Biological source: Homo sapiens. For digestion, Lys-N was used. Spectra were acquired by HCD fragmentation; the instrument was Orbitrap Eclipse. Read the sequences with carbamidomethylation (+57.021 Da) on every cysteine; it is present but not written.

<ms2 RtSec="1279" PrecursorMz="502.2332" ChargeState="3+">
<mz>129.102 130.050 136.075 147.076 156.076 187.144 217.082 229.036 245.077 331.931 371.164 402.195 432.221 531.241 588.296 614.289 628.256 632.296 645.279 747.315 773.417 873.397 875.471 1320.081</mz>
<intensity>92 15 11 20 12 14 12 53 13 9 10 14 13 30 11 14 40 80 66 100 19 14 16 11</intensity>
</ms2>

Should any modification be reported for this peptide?
Negative.

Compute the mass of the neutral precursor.
Result 1503.678 Da; calc: (m/z − 1.00728) × 3.

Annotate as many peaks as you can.
y1 +Q at 147.076 | y3 +RE at 432.221 | y5 +EA at 632.296 | y6 +D at 747.315 | b4 at 402.195 | b5 +E at 531.241 | b6 +N at 645.279 | b8 +LD at 873.397 | y1-NH3 at 130.050 | y5-H2O at 614.289 | b6-NH3 at 628.256 | internal SE at 217.082 | internal DE at 245.077

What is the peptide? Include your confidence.
KGSEENLDEAREQ
Match confidence: very strong, 99%
Runners-up: none found

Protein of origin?
Alpha-adducin (ADD1, P35611), residues 584 to 596.

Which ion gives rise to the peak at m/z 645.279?
The ion at m/z 645.279 is b6, corresponding to the first 6 residues (KGSEEN), charge 1+.

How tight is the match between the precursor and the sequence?
The m/z calculates to 502.2340, so the error is -1.6 ppm.